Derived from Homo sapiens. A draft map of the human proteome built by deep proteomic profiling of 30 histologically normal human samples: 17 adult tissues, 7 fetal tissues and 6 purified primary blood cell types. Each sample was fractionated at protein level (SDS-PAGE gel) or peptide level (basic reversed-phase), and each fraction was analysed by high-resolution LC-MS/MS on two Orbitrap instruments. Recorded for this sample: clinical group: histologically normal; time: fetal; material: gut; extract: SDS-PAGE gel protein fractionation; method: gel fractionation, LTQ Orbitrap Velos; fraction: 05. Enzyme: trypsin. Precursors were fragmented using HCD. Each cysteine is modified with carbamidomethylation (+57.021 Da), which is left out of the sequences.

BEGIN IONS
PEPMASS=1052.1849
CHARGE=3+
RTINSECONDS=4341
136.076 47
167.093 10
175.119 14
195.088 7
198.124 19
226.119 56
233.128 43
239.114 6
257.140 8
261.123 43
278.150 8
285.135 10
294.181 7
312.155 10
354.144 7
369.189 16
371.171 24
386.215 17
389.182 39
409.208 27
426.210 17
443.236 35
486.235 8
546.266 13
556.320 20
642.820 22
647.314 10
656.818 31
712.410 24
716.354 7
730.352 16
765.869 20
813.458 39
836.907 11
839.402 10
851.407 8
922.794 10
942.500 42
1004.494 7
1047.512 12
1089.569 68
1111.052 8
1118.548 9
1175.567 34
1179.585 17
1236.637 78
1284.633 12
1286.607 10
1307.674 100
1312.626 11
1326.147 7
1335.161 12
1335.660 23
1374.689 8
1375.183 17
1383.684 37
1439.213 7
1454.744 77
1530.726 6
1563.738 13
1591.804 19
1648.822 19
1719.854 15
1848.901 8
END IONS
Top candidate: YPQPPVDHTLGTEAGHFAFFETGVLGPGGR (confidence 0.99)
Modifications: none | Calculated mass: 3153.5308 Da | Error: +0.6 ppm | Source protein: Apical endosomal glycoprotein (MAMDC4, Q6UXC1) | Species: Homo sapiens | Residues whose order the peaks leave open: Y1-P2, P5-D7, T9-T12, G23-V24, P27-G29
Fragment assignments: 136.076 Y immonium, 167.093 internal-GH-CO, 175.119 y1, 195.088 internal-GH, 198.124 internal-PQ-CO, 226.119 internal-PQ, 233.128 a2, 239.114 internal-HT, 257.140 internal-HF-CO, 261.123 b2, 285.135 internal-HF, 294.181 internal-PPV, 312.155 internal-PVD, 369.189 y4-NH3, 371.171 b3-H2O, 386.215 y4, 389.182 b3, 409.208 internal-PPVD, 426.210 y5-NH3, 443.236 y5, 486.235 b4, 546.266 internal-PPVDH, 556.320 y6, 647.314 internal-PPVDHT, 712.410 y8, 813.458 y9, 922.794 y27+++, 942.500 y10, 1089.569 y11, 1111.052 y22++, 1179.585 y23++, 1236.637 y12, 1307.674 y13, 1326.147 y26-H2O++, 1335.161 y26++, 1335.660 y26++ isotope, 1374.689 y27-H2O++, 1375.183 y27-NH3++, 1383.684 y27++, 1439.213 y28-NH3++, 1454.744 y14, 1563.738 b15, 1591.804 y15, 1648.822 y16, 1719.854 y17, 1848.901 y18